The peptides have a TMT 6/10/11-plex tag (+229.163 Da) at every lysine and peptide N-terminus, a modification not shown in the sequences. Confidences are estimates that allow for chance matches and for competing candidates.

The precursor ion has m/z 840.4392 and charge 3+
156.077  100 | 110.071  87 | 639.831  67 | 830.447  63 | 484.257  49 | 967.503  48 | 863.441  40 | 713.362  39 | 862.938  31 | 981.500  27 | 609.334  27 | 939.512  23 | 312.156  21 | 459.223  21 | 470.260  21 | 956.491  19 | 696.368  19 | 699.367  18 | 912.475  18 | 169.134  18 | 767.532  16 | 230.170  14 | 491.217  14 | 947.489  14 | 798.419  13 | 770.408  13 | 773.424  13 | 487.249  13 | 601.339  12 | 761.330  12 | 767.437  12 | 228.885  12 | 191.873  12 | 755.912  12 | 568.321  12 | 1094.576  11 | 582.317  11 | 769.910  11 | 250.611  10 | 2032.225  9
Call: IEEATGHPVDFIGEVSPSLGVH - 99%
Theoretical neutral mass: 2518.2907 Da
Measured neutral mass: 2518.296 Da
Specificity: one end was not made by the enzyme
Order taken from the database: I1-E3, A4-T5, P8-V9, P17-V21
Peak labels: Imm-H 110.071, y1 156.077, tag ion 230.170, internal-PVD 312.156, internal-PVDF 459.223, b7++ 484.257, b9++ 582.317, b3 601.339, y6 609.334, b10++ 639.831, y7 696.368, b11++ 713.362, b12++ 769.910, b12++ isotope 770.408, b5 773.424, b13++ 798.419, b6 830.447, b14++ 862.938, b14++ isotope 863.441, b15++ 912.475, a7 939.512, b7 967.503, y10 981.500, y11 1094.576

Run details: The sample derives from Lacticaseibacillus rhamnosus. Sample details: strain: BS-Pro-8 (KCTC 15876BP); material: bacterial vesicles (extracellular vesicles and cell-derived vesicles, pooled); method: TMT 6-plex, nano-LC C18, Orbitrap Exploris 480; tmt channels: extracellular vesicles and cell-derived vesicles. The proteins were cleaved with trypsin. Fragmentation by HCD.